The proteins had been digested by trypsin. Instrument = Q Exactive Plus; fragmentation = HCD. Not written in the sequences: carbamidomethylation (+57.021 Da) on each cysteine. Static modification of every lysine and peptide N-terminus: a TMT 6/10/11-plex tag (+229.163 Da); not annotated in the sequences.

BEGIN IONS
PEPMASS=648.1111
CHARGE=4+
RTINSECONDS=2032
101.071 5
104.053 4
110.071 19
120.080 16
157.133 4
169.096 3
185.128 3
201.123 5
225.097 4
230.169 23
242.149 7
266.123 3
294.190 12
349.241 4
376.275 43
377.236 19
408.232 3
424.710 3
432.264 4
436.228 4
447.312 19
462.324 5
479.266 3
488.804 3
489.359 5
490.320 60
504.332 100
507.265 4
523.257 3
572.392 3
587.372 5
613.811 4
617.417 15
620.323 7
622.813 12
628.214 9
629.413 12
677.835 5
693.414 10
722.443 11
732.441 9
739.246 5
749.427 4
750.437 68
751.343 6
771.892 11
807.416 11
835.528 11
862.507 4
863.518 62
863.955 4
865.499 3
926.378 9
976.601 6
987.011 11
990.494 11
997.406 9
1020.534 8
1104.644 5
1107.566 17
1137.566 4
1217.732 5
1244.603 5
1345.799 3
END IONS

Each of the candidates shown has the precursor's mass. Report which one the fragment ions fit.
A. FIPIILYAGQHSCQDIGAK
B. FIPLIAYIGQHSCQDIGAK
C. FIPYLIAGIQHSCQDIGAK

C; FIPYLIAGIQHSCQDIGAK. Looking at matched b and y ions, we get 15 for A, 16 for B and 21 for C.

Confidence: 99%
Annotation: 101.07: imm. Q, 110.07: imm. H, 120.08: imm. F, 157.13: internal IA-CO, 185.13: internal IA, 225.10: internal HS, 230.17: tag ion, 242.15: internal IQ, 266.12: internal QH, 349.24: a1, 376.28: y1, 377.24: b1, 436.23: internal GIQH, 447.31: y2, 462.32: a2, 490.32: b2, 504.33: y3, 587.37: b3, 613.81: y9-H2O²⁺, 617.42: y4, 622.81: y9²⁺, 677.84: y10-H2O²⁺, 722.44: a4, 732.44: y5, 750.44: b4, 771.89: y12²⁺, 807.42: y13²⁺, 835.53: a5, 863.52: b5, 863.96: y14²⁺, 976.60: b6, 987.01: b15²⁺, 1020.53: y7, 1107.57: y8, 1217.73: b9, 1244.60: y9, 1345.80: b10